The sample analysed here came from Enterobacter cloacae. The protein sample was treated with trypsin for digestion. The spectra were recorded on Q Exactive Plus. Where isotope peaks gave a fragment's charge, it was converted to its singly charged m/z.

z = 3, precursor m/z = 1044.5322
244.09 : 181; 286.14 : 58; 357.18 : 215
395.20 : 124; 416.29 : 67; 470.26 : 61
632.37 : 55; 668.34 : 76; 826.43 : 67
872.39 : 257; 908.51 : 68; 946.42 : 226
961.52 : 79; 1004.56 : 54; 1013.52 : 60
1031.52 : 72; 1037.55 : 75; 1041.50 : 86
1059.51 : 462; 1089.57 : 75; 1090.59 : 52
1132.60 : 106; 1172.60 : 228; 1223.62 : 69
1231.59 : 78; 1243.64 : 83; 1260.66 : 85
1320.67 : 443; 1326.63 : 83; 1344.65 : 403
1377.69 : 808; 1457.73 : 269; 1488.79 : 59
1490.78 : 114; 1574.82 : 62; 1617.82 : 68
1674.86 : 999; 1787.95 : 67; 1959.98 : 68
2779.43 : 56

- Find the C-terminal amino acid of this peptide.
  Lysine [K].

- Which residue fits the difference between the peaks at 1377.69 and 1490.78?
  The separation is 113.09, consistent with leucine or isoleucine (L/I) at residue mass 113.08.

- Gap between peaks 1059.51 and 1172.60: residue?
  The observed gap, 113.09, agrees with the residue mass of leucine or isoleucine (L/I), 113.08.

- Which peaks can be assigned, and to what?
  1674.86 y_15; 1377.69 y_12; 1059.51 b_9; 1320.67 y_11; 1344.65 b_12; 1457.73 b_13; 1172.60 b_10; 946.42 b_8; 1490.78 y_13; 1041.50 b_9-H2O; 1326.63 b_12-H2O; 668.34 b_6; 1037.55 y_8; 1031.52 a_9; 1223.62 y_10; 908.51 y_7; 1959.98 y_18; 1787.95 y_16; 286.14 internal-IGD; 2779.43 y_25; 632.37 y_5

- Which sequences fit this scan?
  NTHTTLYDLIGDLPSIGPGEEYIDKELK (prob. 0.99)

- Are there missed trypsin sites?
  1, on the C-terminal side of K25.

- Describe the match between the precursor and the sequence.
  Error in ppm: +1.2 (calculated m/z 1044.5310).

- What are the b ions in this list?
  b6, b8, b9, b10, b12 and b13.

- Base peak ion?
  What appears at m/z 1674.86 is y_15, namely the last 15 residues (PSIGPGEEYIDKELK), charge 1+.